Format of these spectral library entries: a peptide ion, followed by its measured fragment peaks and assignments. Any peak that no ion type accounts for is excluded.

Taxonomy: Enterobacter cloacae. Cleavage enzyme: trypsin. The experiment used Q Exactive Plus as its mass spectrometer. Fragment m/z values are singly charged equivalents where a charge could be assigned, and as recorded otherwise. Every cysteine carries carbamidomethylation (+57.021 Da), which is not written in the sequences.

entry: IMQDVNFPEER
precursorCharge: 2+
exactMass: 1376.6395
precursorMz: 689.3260
mz_values: [101.07, 104.05, 120.08, 175.12, 217.14, 244.09, 245.13, 260.11, 304.16, 343.16, 375.13, 513.23, 530.26, 677.33, 791.37, 890.44, 1005.46, 1115.51, 1133.52]
intensity_values: [36, 21, 20, 59, 67, 24, 20, 12, 26, 11, 19, 8, 79, 45, 100, 59, 96, 42, 77]
label: ["immonium Q", "immonium M", "immonium F", "y1", "a2", "internal QD", "b2", "internal MQ", "y2", "internal QDV", "internal MQD", "y4-NH3", "y4", "y5", "y6", "y7", "y8", "y9-H2O", "y9"]
Reliability: high

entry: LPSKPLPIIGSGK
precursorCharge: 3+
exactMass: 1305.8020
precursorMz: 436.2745
mz_values: [129.10, 183.15, 204.13, 211.14, 216.13, 313.19, 348.19, 461.27, 495.33, 523.33, 574.36, 671.41, 705.47, 733.46, 881.55, 1193.73]
intensity_values: [100, 33, 11, 24, 22, 17, 54, 66, 12, 13, 18, 81, 40, 26, 65, 39]
label: ["y1-H2O", "a2", "y2", "b2", "internal SK", "internal PSK", "y4", "y5", "a5", "b5", "y6", "y7", "a7", "b7", "y9", "y12"]
Reliability: high

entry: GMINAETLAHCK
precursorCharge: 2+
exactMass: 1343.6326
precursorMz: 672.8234
mz_values: [110.07, 129.10, 158.09, 161.07, 186.09, 189.07, 200.14, 201.09, 228.13, 298.10, 299.17, 302.15, 307.14, 315.13, 444.20, 515.24, 522.25, 578.79, 628.33, 729.38, 858.42, 929.45, 1026.47, 1043.50, 1156.58]
intensity_values: [30, 13, 12, 29, 20, 44, 12, 13, 23, 10, 9, 12, 39, 23, 42, 34, 17, 12, 16, 56, 51, 60, 20, 100, 15]
label: ["immonium H", "y1-H2O", "internal NA-CO", "a2", "internal NA", "b2", "internal IN-CO", "internal AE", "internal IN", "internal HC", "internal INA", "b3", "y2", "internal NAE", "y3", "y4", "y9^2", "y10^2", "y5", "y6", "y7", "y8", "y9-NH3", "y9", "y10"]
Reliability: high